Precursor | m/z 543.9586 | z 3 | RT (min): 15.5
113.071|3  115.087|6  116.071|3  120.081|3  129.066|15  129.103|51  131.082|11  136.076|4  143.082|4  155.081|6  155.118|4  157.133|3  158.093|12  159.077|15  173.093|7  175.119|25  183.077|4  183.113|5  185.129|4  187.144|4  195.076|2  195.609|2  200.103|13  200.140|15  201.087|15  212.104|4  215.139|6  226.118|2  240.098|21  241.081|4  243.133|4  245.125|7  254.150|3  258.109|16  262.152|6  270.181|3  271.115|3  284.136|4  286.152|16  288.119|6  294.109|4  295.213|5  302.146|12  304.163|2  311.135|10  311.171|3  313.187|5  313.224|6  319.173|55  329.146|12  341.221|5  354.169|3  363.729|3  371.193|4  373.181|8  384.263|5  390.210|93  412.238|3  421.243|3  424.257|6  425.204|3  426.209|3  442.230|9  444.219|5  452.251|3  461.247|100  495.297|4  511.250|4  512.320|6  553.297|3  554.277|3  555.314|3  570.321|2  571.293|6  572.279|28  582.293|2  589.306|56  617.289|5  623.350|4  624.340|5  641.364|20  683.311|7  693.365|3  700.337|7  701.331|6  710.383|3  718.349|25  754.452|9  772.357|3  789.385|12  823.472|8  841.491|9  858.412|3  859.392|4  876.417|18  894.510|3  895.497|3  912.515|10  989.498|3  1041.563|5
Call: AKLAQELSAEQAAGSR
Confidence: 95%
Not ruled out: none in contention
Modifications: none | Chemical formula: C67H116N22O25 | Theoretical neutral mass: 1628.8482 Da | Precursor mass error: +3.5 ppm | Bonds covered: 14 of 15 | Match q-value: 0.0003 | Source protein: OmpA-like domain-containing protein (NITMOv2_2507, A0A0K2GD97) | Location: 62-77 | Neutral mass: 1628.854 Da | Order not shown by the fragments: A1-K2
Annotation: 461.247 (y5), 390.210 (y4), 589.306 (y6), 319.173 (y3), 572.279 (y6-NH3), 175.119 (y1), 718.349 (y7), 240.098 (int QE-H2O), 641.364 (b6), 876.417 (y9), 286.152 (y6-H2O²⁺), 258.109 (int QE), 129.066 (int AG), 201.087 (int AE), 159.077 (int SA), 200.140 (b2), 200.103 (int AQ), 789.385 (y8), 158.093 (y1-NH3), 302.146 (y3-NH3), 329.146 (int AQE), 131.082 (int SA-CO), 912.515 (b9), 311.135 (int AQE-H2O), 442.230 (int LAQE), 754.452 (b7), 373.181 (y4-NH3), 823.472 (b8-H2O), 245.125 (y2-NH3), 173.093 (int AE-CO), 700.337 (y7-H2O), 262.152 (y2), 288.119 (int SAE), 512.320 (b5), 215.139 (int EL-CO), 313.224 (b3), 571.293 (y6-H2O), 115.087 (int AA-CO), 313.187 (int LAQ), 444.219 (y5-NH3), 624.340 (b6-NH3), 1041.563 (b10), 295.213 (b3-H2O), 183.113 (b2-NH3), 384.263 (b4), 183.077 (int AE-H2O), 371.193 (int QEL), 143.082 (int AA), 495.297 (b5-NH3), 243.133 (int EL), 623.350 (b6-H2O), 185.129 (int LA), 859.392 (y9-NH3), 894.510 (b9-H2O), 858.412 (y9-H2O), 895.497 (b9-NH3), 412.238 (b8-H2O²⁺), 157.133 (int LA-CO), 989.498 (y10), 772.357 (y8-NH3), 421.243 (b8²⁺), 195.609 (y4²⁺)

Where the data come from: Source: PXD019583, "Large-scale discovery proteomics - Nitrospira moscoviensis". The sample derives from Nitrospira moscoviensis. Recorded for this sample: strain: M-1; genome: NZ_CP011801.1; material: cells; medium: NOB mineral salts medium with nitrite; setting: membrane bioreactor, steady state; extract: membrane protein fraction (DDM solubilised). Enzyme used for proteolysis: trypsin. Tandem mass spectra were obtained on Q Exactive.